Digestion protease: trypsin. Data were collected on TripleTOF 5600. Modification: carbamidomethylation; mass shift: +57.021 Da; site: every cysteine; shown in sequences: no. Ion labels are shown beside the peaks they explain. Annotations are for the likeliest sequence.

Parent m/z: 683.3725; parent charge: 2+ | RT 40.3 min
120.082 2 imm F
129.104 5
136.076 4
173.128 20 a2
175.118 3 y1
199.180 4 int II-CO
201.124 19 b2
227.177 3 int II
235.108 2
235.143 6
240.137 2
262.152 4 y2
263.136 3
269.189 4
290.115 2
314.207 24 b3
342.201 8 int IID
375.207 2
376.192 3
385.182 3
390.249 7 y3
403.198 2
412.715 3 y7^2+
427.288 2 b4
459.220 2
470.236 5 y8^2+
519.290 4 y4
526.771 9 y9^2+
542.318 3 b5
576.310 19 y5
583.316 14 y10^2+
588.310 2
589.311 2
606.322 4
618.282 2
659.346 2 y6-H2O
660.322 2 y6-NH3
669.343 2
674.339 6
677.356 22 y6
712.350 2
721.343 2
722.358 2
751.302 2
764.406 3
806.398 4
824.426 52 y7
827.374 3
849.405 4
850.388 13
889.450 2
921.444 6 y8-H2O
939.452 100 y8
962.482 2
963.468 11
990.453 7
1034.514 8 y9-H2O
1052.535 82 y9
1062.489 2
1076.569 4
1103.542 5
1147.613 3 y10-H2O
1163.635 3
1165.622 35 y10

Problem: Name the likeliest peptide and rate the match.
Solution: SIIIDFTGEKSR, confident, 99%

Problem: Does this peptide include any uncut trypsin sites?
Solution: Uncut after K10; total 1.

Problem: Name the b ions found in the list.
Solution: b2, b3, b4 and b5.

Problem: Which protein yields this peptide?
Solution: Nucleolin (LOC109057757, A0A9Q9ZNU2), residues 423 to 434; the same sequence is also encoded elsewhere (other genes: 8).

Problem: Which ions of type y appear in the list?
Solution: y1, y2, y3, y4, y5, y6, y7, y8, y9 and y10.